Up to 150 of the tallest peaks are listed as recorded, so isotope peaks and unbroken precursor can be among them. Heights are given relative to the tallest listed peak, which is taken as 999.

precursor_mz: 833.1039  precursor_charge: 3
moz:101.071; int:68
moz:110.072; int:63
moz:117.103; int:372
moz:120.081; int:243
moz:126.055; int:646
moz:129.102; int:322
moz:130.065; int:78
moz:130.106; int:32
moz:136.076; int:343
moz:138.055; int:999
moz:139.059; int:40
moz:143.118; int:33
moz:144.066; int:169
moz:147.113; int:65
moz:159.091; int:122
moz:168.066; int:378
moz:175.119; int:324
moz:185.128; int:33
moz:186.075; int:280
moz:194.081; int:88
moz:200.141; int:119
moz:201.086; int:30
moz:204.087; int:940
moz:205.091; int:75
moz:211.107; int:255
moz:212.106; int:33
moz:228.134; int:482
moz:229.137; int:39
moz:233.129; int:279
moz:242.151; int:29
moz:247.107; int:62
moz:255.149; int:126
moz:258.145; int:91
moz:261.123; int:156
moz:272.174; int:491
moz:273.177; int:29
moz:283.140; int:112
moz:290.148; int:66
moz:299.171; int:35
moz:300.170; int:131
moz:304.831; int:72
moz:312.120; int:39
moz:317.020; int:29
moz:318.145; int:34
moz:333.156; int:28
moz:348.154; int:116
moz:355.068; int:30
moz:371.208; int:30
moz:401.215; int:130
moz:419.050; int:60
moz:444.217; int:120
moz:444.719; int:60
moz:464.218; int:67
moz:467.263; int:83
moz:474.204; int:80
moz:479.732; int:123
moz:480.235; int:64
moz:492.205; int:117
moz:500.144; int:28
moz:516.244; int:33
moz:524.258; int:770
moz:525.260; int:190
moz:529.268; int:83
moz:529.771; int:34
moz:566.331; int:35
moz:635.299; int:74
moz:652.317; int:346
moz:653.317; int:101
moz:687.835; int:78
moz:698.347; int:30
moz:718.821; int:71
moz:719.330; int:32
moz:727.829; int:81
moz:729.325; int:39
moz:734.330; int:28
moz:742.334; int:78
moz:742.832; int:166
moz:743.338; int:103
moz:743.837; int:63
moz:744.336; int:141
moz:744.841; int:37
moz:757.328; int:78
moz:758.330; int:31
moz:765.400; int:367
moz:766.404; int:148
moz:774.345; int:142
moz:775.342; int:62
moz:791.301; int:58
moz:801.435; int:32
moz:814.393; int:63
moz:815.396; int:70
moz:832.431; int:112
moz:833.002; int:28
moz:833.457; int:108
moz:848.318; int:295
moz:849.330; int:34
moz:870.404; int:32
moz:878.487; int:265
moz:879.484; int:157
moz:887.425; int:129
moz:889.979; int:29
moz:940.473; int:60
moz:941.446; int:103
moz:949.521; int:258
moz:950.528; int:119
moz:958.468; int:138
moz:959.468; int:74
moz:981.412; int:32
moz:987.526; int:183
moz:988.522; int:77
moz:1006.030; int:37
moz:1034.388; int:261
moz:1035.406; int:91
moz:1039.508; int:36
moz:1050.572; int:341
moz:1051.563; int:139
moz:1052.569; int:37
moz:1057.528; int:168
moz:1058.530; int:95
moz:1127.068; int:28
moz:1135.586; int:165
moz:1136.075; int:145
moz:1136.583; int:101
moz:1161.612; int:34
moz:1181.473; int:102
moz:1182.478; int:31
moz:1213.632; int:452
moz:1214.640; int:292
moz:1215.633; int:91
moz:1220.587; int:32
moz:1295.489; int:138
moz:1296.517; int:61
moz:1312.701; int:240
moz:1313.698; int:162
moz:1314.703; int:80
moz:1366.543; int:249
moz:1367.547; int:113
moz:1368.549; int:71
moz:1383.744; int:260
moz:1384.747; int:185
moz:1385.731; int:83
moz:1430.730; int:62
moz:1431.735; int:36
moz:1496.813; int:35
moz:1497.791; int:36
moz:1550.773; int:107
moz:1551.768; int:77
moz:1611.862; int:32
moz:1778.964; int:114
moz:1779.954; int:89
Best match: VQPYSGSPANLAVYTALLQPHDR
How sure: firm
PTMs: none; Elemental formula: C112H173N31O34; Calculated mass: 2496.2761 Da; Precursor error: +5.5 ppm; Share of listed intensity explained: 37%; Cleavages seen: 15 of 22; Protein: Serine hydroxymethyltransferase, mitochondrial (SHMT2, P34897); Position in protein: 138-160; Taxon: Homo sapiens; Order taken from the database: V1-Q2, P3-S7, P8-A9, P20-H21
Assigned peaks: 101.07 imm Q | 110.07 imm H | 136.08 imm Y | 175.12 y1 | 200.14 a2 | 211.11 b2-NH3 | 228.13 b2 | 229.14 b2 M+1 | 283.14 internal PAN | 290.15 y2 | 299.17 internal ANL | 318.15 y5-NH3²⁺ | 348.15 internal PYS | 467.26 internal PANLA | 524.26 y4 | 525.26 y4 M+1 | 566.33 internal PANLAV | 652.32 y5 | 653.32 y5 M+1 | 765.40 y6 | 766.40 y6 M+1 | 870.40 b9-NH3 | 878.49 y7 | 879.48 y7 M+1 | 887.43 b9 | 889.98 y16²⁺ | 949.52 y8 | 950.53 y8 M+1 | 1050.57 y9 | 1127.07 y21-NH3²⁺ | 1135.59 y21²⁺ | 1213.63 y10 | 1214.64 y10 M+1 | 1312.70 y11 | 1313.70 y11 M+1 | 1314.70 y11 M+2 | 1383.74 y12 | 1384.75 y12 M+1 | 1496.81 y13 | 1778.96 y16 | 1779.95 y16 M+1

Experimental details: The biological source of the sample is Homo sapiens. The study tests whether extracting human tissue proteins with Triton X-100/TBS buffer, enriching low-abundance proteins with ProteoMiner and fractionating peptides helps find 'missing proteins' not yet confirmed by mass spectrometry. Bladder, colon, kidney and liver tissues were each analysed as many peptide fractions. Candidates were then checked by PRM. Sample details: material: liver tissue; method: LC-MS/MS, Q Exactive HF. Fragment ions were generated by HCD.